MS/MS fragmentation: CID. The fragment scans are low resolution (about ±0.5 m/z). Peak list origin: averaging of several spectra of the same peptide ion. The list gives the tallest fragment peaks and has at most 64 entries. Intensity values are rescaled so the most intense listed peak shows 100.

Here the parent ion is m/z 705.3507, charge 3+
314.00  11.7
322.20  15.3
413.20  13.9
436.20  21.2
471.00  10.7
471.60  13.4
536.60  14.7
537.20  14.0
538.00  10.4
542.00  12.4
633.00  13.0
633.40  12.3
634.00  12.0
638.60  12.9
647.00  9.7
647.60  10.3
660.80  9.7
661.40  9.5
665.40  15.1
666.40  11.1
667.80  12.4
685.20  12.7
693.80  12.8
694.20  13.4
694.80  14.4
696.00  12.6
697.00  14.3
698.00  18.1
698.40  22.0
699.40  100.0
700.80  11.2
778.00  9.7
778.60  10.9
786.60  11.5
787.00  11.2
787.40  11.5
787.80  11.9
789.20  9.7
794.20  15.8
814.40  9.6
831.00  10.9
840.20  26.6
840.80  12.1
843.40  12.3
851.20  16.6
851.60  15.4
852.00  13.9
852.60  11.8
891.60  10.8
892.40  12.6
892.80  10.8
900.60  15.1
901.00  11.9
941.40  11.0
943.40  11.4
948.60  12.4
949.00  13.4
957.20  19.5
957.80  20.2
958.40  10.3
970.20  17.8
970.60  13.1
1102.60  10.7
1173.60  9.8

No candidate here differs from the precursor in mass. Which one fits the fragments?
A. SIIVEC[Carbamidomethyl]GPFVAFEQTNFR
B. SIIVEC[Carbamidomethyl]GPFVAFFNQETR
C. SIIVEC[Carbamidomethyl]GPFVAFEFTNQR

Selected: A, SIIVEC[Carbamidomethyl]GPFVAFEQTNFR.

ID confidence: confident, 99%
Ion assignments: 322.20 is y2; 413.20 is b4; 436.20 is y3; 537.20 is y4; 660.80 is b12++; 665.40 is y5; 699.40 is parent-H2O+++; 787.00 is y13++; 794.20 is y6; 851.60 is y14++; 901.00 is y15++; 941.40 is y7; 970.60 is b17++; 1102.60 is b10; 1173.60 is b11